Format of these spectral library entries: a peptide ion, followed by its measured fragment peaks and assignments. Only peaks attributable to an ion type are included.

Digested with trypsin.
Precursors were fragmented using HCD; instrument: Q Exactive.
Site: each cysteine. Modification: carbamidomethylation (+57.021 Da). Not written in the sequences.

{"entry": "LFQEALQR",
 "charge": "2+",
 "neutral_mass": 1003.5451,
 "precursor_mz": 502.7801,
 "peak_mz": [891.4651,744.3989,727.3749,616.3430,487.3010,416.2609,363.6966,303.1773,261.1593,233.1648,185.1283,175.1190,157.1337,120.0810,102.0555,101.0714,86.0970,84.0450],
 "height": [5.17,28.00,7.85,15.71,10.66,6.49,7.39,7.37,4.46,26.29,3.32,26.81,4.71,49.90,4.82,22.47,100.00,13.02],
 "label": ["y7","y6","y6-NH3","y5","y4","y3","y6-H2O²⁺","y2","b2","a2","internal-AL","y1","internal-AL-CO","imm(F)","imm(E)","imm(Q)","imm(L/I)","imm(E-H2O)"]}
How sure: 0.99